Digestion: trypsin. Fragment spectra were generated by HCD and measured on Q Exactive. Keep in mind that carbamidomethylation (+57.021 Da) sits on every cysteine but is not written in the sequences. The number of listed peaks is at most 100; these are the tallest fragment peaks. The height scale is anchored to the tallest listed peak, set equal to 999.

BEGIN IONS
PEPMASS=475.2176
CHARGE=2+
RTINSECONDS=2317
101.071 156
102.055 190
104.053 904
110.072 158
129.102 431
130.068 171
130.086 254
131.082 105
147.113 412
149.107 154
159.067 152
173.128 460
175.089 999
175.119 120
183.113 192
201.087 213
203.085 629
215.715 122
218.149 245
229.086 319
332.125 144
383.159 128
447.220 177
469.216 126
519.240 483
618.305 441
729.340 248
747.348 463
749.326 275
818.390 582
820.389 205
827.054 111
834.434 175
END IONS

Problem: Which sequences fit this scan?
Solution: MAEVGDEAK - very high

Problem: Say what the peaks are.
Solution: {"imm. E": 102.055, "imm. M": 104.053, "y1-H2O": 129.102, "y1-NH3": 130.086, "y1": 147.113, "a2": 175.089, "internal AE": 201.087, "b2": 203.085, "y2": 218.149, "b3": 332.125, "y5": 519.240, "y6": 618.305, "y7-H2O": 729.340, "y7": 747.348, "y8": 818.390}

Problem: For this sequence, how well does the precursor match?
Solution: The expected m/z is 475.2184, making the error -1.7 ppm.

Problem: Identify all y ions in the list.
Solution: y1, y2, y5, y6, y7 and y8.